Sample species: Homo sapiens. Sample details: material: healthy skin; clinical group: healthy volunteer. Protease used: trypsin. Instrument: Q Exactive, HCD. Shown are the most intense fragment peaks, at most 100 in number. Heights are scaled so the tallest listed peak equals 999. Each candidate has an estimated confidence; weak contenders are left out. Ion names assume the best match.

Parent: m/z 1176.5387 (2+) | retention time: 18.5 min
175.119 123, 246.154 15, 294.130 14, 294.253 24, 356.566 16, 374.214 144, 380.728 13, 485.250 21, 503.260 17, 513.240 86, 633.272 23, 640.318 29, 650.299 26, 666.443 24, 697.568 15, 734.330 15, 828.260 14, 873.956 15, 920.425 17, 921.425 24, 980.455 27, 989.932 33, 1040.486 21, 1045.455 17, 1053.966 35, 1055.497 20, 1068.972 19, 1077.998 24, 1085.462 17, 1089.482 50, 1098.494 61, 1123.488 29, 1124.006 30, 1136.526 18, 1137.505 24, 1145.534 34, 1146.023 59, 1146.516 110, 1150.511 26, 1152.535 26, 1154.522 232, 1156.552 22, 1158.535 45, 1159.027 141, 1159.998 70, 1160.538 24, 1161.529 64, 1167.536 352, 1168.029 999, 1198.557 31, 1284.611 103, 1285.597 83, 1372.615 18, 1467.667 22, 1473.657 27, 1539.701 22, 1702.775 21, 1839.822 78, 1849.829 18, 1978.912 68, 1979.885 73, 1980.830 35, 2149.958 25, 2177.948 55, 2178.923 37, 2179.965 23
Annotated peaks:
y1 +R: 175.119
y2 +A: 246.154
y3 +Q: 374.214
y4 +E: 503.260
y5 +H: 640.318
y12: 1198.557
y13 +S: 1285.597
y14 +S: 1372.615
y15 +T: 1473.657
y17 +TQ: 1702.775
y18 +H: 1839.822
y18(2+): 920.425
b5: 513.240
b6 +H: 650.299
b9 +TQT: 980.455
b11 +SS: 1154.522
b15: 1467.667
b15(2+): 734.330
b19: 1849.829
b20(2+) +E: 989.932
b21(2+) +Q: 1053.966
b22 +A: 2177.948
b22(2+): 1089.482
y4-18: 485.250
y19-17: 1978.912
y20-17(2+): 1040.486
y21-17(2+): 1068.972
b6-17: 633.272
b11-18: 1136.526
b11-17: 1137.505
b21-17(2+): 1045.455
a22: 2149.958
precursor-18(2+): 1167.536
precursor-17(2+): 1168.029
Call: (pyro)-QSGTRHTQTSSGGQAASSHEQAR (confidence 0.99)
Formula: C91H146N36O38 | Precursor error: +1.3 ppm | Protein match: Filaggrin (FLG, P20930) | Order not fixed by the main ion series: Q1-R5, T7-Q8, G12-A15, A16-S18